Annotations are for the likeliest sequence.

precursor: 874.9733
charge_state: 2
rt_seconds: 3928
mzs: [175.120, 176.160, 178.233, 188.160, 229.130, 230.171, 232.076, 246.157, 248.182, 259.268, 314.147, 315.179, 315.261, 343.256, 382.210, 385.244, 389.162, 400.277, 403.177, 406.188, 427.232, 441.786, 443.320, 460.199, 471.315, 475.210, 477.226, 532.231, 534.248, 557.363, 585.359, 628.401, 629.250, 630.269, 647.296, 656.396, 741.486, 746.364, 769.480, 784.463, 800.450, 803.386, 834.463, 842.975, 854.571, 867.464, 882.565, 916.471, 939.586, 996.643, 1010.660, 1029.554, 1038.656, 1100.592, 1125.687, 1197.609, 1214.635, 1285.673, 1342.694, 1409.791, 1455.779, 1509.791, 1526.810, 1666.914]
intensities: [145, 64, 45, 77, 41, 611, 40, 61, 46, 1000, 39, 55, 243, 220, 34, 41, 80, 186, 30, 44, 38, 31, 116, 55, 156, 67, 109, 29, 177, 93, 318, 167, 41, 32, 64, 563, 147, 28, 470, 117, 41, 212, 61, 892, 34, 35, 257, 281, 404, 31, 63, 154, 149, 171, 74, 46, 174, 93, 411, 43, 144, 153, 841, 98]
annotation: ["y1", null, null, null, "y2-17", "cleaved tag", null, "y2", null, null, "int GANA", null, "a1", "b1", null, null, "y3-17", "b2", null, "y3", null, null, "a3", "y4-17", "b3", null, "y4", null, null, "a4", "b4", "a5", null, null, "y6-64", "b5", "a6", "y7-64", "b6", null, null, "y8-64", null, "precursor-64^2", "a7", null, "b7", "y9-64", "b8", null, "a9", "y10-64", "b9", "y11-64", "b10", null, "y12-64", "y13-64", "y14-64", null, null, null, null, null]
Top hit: [TMT6plex]-LGANAILGVSM[Oxidation]AC[Carbamidomethyl]AR
Chance of being right: 0.99
Modified residues: a TMT 6/10/11-plex tag on the N-terminus, oxidation on M11 and carbamidomethylation on C13; Calculated monoisotopic mass: 1747.9276 Da; Precursor error: +2.5 ppm; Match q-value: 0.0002; Protein match: Enolase (eno, P37869); Residues: 106-120; Organism: Bacillus subtilis; Measured neutral mass: 1747.932 Da; Stretches of unproven order: none

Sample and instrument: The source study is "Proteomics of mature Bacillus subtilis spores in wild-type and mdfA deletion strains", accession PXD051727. The analysed material came from Bacillus subtilis PY79. Experimental condition: strain: PY79; material: mature spores; extract: high pH reversed-phase peptide fraction; fraction: 7. The digestion used trypsin. The experiment used Orbitrap Fusion as its mass spectrometer.